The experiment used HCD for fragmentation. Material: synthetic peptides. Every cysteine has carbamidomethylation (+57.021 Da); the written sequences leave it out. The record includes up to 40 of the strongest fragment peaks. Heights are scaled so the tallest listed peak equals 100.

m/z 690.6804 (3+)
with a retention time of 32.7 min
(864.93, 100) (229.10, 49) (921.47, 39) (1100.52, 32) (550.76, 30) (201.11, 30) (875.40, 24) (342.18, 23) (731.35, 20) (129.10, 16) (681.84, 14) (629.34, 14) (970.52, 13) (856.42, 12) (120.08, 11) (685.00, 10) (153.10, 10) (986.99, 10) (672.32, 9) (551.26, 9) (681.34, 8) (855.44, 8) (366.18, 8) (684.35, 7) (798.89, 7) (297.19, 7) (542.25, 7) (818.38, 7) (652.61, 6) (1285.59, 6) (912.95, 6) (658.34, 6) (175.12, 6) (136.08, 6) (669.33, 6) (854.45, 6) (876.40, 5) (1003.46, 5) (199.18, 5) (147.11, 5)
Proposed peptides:
1. PMLPAKFGQPQGSPCEVAR - 99%
Molecular formula: C90H144N26O26S2
Precursor error: +0.3 ppm
Share of listed intensity explained: 79%
Backbone bonds with an ion: 12 of 18
Peak labels: 864.93 y16++; 229.10 b2; 921.47 y17++; 1100.52 y10; 550.76 y10++; 201.11 a2; 875.40 y8; 342.18 b3; 731.35 y6; 629.34 internal PAKFGQ; 970.52 b9; 856.42 y16-NH3++; 120.08 imm. F; 685.00 parent-NH3+++; 986.99 y18++; 366.18 y6++; 798.89 b15++; 297.19 internal PAK; 542.25 y10-NH3++; 818.38 y7; 1285.59 y12; 912.95 b17++; 175.12 y1; 1003.46 y9